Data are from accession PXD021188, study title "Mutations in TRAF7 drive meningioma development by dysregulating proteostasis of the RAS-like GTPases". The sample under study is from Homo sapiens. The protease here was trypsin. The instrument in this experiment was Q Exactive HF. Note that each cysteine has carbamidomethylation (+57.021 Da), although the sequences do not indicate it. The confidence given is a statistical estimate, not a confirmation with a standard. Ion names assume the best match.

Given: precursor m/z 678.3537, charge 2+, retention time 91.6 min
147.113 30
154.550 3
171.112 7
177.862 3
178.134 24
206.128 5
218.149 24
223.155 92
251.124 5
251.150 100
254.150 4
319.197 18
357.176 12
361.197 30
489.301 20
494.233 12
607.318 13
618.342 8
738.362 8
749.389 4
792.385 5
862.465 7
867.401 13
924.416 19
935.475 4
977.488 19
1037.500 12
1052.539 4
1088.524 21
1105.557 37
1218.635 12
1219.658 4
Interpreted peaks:
mz,ion
147.113,y1
171.112,internal GL
218.149,y2
223.155,a2
251.150,b2
319.197,y3
357.176,internal LQD
361.197,b3-H2O
489.301,y5
494.233,b4
607.318,b5
618.342,y6
738.362,b6
749.389,y7
862.465,y8
867.401,b7
924.416,b8
977.488,y9
1037.500,b9
1088.524,y10-NH3
1105.557,y10
1218.635,y11
Possible sequences: {"HLQDLMEGLTAK": "almost certain, 99%"}
Modified residues: none | Molecular formula: C58H98N16O19S | Monoisotopic mass: 1354.6915 Da | Precursor mass error: +1.0 ppm | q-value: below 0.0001 | Source protein: DNA topoisomerase 1 (TOP1, P11387) | Position in protein: 576-587 | Organism: Homo sapiens | Neutral mass: 1354.693 Da | Residues whose order the peaks leave open: none